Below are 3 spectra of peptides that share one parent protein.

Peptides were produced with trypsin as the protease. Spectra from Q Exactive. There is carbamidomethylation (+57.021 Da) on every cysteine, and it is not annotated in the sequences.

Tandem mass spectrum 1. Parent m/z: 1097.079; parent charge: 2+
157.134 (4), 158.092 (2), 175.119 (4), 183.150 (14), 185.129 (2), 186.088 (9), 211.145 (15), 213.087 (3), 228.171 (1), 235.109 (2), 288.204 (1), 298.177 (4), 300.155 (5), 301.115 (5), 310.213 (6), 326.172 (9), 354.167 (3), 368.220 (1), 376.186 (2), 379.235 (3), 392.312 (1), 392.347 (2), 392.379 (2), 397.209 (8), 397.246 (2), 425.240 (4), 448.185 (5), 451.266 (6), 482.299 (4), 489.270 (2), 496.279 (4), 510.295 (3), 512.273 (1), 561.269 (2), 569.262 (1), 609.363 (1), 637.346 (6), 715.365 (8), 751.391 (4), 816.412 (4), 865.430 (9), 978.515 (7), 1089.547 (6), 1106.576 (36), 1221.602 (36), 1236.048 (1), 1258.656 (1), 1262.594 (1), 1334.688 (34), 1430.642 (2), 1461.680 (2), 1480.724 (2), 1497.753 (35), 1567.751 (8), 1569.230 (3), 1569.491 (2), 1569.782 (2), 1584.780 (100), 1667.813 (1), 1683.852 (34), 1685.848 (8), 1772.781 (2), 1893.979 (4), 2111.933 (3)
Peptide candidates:
  AIDPIVSYIDQLNNWYIR - highly likely
Fragment assignments: 1584.780 = y12, 1106.576 = y8, 1221.602 = y9, 1497.753 = y11, 1683.852 = y13, 1334.688 = y10, 211.145 = internal PI, 183.150 = internal PI-CO, 326.172 = internal IDP, 865.430 = y6, 1567.751 = y12-NH3, 397.209 = b4, 978.515 = y7, 451.266 = y3, 637.346 = y4, 1089.547 = y8-NH3, 310.213 = internal PIV, 300.155 = b3, 1893.979 = y15, 751.391 = y5, 157.134 = a2, 425.240 = internal DPIV, 175.119 = y1, 482.299 = a5, 510.295 = b5, 213.087 = internal DP, 185.129 = b2, 1480.724 = y11-NH3, 397.246 = internal PIVS, 158.092 = y1-NH3, 288.204 = y2, 609.363 = b6

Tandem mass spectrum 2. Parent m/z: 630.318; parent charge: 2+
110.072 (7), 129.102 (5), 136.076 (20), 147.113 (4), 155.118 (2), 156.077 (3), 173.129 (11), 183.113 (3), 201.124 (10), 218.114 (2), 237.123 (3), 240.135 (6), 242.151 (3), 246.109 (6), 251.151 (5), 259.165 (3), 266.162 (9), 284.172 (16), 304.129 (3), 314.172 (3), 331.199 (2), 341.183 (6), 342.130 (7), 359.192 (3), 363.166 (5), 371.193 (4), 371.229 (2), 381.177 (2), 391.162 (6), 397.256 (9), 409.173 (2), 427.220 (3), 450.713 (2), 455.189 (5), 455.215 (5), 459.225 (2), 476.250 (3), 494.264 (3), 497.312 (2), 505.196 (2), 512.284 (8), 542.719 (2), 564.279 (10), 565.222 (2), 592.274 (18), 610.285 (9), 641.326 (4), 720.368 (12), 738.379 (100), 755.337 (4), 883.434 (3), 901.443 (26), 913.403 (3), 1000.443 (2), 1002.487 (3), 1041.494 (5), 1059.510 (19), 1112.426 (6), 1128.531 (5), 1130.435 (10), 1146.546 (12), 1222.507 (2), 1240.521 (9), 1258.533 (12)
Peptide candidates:
  LSGTYPEDLHK - almost certain
Fragment assignments: 738.379 = y6, 901.443 = y7, 136.076 = imm(Y), 1059.510 = y9, 592.274 = internal PEDLH, 284.172 = y2, 1146.546 = y10, 720.368 = y6-H2O, 173.129 = a2, 201.124 = b2, 397.256 = y3, 266.162 = y2-H2O, 512.284 = y4, 342.130 = internal PED, 110.072 = imm(H), 341.183 = b4-H2O, 240.135 = b3-H2O, 246.109 = internal SGT, 455.215 = internal PEDL, 129.102 = y1-H2O, 251.151 = internal LH, 1041.494 = y9-H2O, 1128.531 = y10-H2O, 147.113 = y1, 641.326 = y5, 359.192 = b4, 1002.487 = y8, 883.434 = y7-H2O, 183.113 = b2-H2O, 331.199 = a4, 409.173 = internal SGTY, 505.196 = internal YPED

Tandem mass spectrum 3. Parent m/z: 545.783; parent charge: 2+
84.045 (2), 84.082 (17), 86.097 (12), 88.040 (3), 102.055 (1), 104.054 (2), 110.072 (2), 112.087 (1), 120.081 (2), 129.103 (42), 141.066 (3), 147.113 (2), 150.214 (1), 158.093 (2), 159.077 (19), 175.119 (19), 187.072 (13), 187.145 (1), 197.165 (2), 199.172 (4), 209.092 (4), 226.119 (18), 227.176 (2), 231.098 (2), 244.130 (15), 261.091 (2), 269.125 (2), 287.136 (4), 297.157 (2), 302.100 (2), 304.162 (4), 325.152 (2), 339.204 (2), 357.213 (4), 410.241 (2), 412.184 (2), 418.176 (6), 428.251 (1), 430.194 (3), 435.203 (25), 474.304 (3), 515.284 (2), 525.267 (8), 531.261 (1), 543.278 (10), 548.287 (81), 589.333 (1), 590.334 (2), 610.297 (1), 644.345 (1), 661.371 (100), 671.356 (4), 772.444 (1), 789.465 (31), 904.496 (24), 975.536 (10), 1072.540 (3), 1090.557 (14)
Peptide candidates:
  DADKLIMER - almost certain
Fragment assignments: 661.371 = y5, 548.287 = y4, 789.465 = y6, 435.203 = y3, 904.496 = y7, 175.119 = y1, 159.077 = a2, 84.082 = imm(K-NH3), 244.130 = internal DK, 1090.557 = precursor, 187.072 = b2, 86.097 = imm(L/I), 975.536 = y8, 543.278 = b5, 525.267 = b5-H2O, 418.176 = y3-NH3, 357.213 = internal DKL, 287.136 = y2-NH3, 304.162 = y2, 88.040 = a1, 430.194 = b4, 515.284 = a5, 412.184 = b4-H2O, 302.100 = b3, 158.093 = y1-NH3, 227.176 = internal LI, 84.045 = imm(E-H2O), 261.091 = internal ME, 104.054 = imm(M), 531.261 = y4-NH3, 102.055 = imm(E), 428.251 = internal ADKL, 644.345 = y5-NH3, 112.087 = imm(R-NH3), 772.444 = y6-NH3

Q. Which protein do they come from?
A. Isoleucine--tRNA ligase (ileS, A0AAE6ITW3, Treponema phagedenis).

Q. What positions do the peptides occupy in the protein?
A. DADKLIMER (392-400), LSGTYPEDLHK (510-520), AIDPIVSYIDQLNNWYIR (744-761).

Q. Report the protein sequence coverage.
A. Of 1086 residues, they cover 38 (3%).